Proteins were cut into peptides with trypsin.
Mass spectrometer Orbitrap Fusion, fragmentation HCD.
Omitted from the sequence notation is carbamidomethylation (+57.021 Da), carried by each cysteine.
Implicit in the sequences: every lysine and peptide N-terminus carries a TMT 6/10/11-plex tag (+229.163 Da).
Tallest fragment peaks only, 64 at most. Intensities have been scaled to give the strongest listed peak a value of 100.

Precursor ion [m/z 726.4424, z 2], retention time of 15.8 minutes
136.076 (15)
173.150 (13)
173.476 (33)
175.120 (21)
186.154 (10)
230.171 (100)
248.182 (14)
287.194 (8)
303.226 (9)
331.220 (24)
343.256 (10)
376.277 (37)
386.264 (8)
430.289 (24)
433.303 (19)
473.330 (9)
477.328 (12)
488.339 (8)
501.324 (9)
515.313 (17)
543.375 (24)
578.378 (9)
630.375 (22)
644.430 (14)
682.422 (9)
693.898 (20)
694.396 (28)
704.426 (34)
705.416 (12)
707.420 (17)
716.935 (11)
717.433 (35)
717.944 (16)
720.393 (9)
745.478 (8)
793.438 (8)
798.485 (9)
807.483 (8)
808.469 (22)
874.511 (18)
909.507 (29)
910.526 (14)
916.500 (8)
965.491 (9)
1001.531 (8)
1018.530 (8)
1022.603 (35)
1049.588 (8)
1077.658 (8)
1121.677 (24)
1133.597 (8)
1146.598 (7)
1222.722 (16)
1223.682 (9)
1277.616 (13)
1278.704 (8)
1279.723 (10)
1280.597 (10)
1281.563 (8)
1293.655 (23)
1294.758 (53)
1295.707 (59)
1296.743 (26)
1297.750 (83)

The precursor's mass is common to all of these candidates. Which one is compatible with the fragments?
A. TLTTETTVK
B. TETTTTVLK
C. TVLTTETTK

Candidate C: TVLTTETTK. Matched b and y ion counts: 3 for A, 3 for B and 14 for C.

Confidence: near certain
Annotation: 230.171 (tag ion), 303.226 (a1), 331.220 (b1), 376.277 (y1), 430.289 (b2), 477.328 (y2), 543.375 (b3), 578.378 (y3), 644.430 (b4), 707.420 (y4), 717.433 (prec-H2O 2+), 717.944 (prec-NH3 2+), 745.478 (b5), 808.469 (y5), 874.511 (b6), 909.507 (y6), 1022.603 (y7), 1121.677 (y8)